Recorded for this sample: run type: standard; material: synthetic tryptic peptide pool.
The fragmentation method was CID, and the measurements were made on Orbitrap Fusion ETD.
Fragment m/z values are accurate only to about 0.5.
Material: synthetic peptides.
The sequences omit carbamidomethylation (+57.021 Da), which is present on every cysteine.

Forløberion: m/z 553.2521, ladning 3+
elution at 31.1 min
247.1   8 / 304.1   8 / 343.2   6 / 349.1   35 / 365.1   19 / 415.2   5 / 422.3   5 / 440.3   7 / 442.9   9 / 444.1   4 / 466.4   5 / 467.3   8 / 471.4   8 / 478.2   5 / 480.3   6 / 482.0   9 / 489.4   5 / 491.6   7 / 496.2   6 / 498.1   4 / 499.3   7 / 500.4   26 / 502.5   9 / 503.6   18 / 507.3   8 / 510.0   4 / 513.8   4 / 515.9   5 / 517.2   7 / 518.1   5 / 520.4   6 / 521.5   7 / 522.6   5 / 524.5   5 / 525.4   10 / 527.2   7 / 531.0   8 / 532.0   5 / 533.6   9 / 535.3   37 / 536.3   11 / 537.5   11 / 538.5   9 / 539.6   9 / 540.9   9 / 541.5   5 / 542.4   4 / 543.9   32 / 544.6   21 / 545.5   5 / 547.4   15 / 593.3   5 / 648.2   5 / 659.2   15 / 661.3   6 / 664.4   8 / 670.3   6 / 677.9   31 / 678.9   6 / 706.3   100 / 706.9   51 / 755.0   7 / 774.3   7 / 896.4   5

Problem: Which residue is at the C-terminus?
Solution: M (methionine).

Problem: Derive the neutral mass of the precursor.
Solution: The calculation (m/z − 1.00728) × 3 returns 1656.734 Da.

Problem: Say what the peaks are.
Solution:
ion	m/z
y2	247.1
y3	304.1
b8++	442.9
y4	467.3
y9++	500.4
b14+++	503.6
b4	517.2
prec-H2O+++	547.4
b6	659.2
y6	661.3
b12++	677.9
b13++	706.3
b14++	755.0
y7	774.3

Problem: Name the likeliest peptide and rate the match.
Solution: SEHYAAPQLHGYGPM [99%]

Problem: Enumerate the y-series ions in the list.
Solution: y2, y3, y4, y6, y7 and y9.

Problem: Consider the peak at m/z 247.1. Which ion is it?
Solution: The peak at m/z 247.1 belongs to y2, i.e. the last 2 residues (PM), charge 1+.

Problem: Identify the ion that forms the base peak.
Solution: mz=706.3; ion=b13++; description=the first 13 residues (SEHYAAPQLHGYG), charge 2+

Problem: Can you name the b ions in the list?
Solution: b4, b6, b8, b12, b13 and b14.